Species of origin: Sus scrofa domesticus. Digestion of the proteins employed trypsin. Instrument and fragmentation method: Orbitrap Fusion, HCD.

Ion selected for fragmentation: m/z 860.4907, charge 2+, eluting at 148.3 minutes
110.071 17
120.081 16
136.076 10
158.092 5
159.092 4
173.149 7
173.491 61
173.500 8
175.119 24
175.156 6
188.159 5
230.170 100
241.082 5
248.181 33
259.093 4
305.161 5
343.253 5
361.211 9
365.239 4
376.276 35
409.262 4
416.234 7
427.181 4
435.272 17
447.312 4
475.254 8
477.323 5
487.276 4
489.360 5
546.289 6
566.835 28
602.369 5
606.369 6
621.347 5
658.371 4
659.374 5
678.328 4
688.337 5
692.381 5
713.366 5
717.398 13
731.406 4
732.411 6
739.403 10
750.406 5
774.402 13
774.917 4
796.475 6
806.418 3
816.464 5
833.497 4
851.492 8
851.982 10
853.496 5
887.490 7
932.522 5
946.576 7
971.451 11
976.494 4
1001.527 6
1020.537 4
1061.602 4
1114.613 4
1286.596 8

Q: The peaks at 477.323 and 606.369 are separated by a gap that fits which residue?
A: The gap equals 129.046 and corresponds to glutamate (E), which has a residue mass of 129.043.

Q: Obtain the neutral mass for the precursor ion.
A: 1718.967 Da, which is the difference m/z − 1.00728 multiplied by 2.

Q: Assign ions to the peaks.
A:
  376.276 y1
  477.323 y2
  606.369 y3
  833.497 y5
  946.576 y6
  1061.602 y7
  361.211 b1
  475.254 b2
  546.289 b3
  659.374 b4
  774.402 b5
  887.490 b6
  1001.527 b7
  1114.613 b8
  816.464 y5-NH3
  851.492 prec-H2O++
  851.982 prec-NH3++
  230.170 tag ion

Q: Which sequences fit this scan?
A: [+229.1629]-MNALDLNLETK[+229.1629]
Conf.: high, 99%
Alternative assignments: nothing close